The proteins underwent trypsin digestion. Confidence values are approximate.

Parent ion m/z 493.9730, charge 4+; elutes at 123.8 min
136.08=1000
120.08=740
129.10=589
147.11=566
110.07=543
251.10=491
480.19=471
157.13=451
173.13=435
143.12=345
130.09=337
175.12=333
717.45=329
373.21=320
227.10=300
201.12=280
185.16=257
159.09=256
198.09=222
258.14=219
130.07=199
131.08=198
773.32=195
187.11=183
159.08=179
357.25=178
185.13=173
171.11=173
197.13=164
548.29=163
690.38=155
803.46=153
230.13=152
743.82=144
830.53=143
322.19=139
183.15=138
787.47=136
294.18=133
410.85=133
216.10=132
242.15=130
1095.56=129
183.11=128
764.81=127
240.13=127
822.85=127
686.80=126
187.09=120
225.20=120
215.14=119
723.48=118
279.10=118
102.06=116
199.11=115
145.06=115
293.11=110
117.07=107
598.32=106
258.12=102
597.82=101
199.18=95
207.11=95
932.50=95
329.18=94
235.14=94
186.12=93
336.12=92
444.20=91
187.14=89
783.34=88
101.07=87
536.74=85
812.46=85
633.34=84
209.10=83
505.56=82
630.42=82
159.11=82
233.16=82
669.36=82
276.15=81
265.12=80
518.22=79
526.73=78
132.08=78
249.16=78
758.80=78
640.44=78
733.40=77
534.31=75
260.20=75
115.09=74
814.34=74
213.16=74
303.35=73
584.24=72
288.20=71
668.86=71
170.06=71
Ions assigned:
Imm-Y	136.08
y1-H2O	129.10
y1	147.11
y1-NH3	130.09
y3	373.21
Imm-W	159.09
b3-H2O	198.09
y2-H2O	258.14
y12²⁺	773.32
y3²⁺	187.11
b3	216.10
y12-NH3²⁺	764.81
y13²⁺	822.85
Imm-E	102.06
b2	145.06
a2	117.07
b4	329.18
y2	276.15
y13-NH3²⁺	814.34
y9²⁺	584.24
Peptide matches:
* GSALVTNYDIWNNNPEK with a calcium ion in place of two protons (+37.947 Da); the site is not settled 0.90
Measured neutral mass: 1971.863 Da